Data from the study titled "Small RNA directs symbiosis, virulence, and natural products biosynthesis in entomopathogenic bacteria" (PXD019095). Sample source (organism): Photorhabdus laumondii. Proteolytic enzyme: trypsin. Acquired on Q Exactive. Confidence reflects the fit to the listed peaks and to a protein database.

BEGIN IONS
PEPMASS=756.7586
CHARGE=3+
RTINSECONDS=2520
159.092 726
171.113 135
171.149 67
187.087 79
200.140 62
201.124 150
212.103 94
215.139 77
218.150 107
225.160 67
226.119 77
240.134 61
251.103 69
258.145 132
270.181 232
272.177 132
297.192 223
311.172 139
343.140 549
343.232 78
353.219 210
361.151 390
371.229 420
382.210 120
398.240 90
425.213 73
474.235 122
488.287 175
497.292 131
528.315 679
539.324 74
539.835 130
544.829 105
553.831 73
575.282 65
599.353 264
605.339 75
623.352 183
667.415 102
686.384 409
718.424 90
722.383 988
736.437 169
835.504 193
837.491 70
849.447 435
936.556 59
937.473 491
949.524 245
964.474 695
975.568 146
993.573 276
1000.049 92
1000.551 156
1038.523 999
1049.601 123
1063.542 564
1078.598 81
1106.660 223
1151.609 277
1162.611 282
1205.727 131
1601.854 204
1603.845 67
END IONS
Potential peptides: {"LGVTPAKPQTIVVDYSAPNVAK": "very high, 99%"}
PTMs: none
Elemental formula: C103H170N26O31
Calculated monoisotopic mass: 2267.2525 Da
Precursor mass error: +0.6 ppm
Intensity explained: 57%
Backbone bonds with an ion: 14 of 21
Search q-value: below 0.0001
Organism: Photorhabdus laumondii
Precursor neutral mass: 2267.254 Da
Residues whose order the peaks leave open: L1-G2, P5-A6, P8-T10, P18-V20, A21-K22
Ions assigned: [(964.47, "y9"), (528.32, "y5"), (1063.54, "y10"), (849.45, "y8"), (371.23, "b4"), (686.38, "y7"), (1162.61, "y11"), (993.57, "b10"), (599.35, "y6"), (949.52, "y18(2+)"), (270.18, "b3"), (1106.66, "b11"), (297.19, "int(PAK)"), (353.22, "b4-H2O"), (1601.85, "y15"), (623.35, "int(PAKPQT)"), (488.29, "b10-H2O(2+)"), (1000.55, "y19(2+) iso1"), (201.12, "y2-NH3"), (975.57, "b10-H2O"), (311.17, "int(PNV)"), (171.11, "b2"), (258.15, "int(GVT)"), (497.29, "b10(2+)"), (1205.73, "b12"), (382.21, "int(APNV)"), (218.15, "y2"), (544.83, "b11-H2O(2+)"), (667.42, "b7"), (212.10, "int(PN)"), (1000.05, "y19(2+)"), (398.24, "int(TPAK)"), (343.23, "a4"), (215.14, "int(TI)"), (226.12, "int(PQ)"), (539.32, "b6"), (553.83, "b11(2+)"), (251.10, "int(YS)"), (200.14, "y2-H2O"), (240.13, "int(GVT-H2O)")]
Looks chimeric with: SSWITSQPSLYSR [z=2] - b3 361.15, y3 425.21, b4 474.24, b5 575.28, y6 722.38, y8 937.47, y9 1038.52, y10 1151.61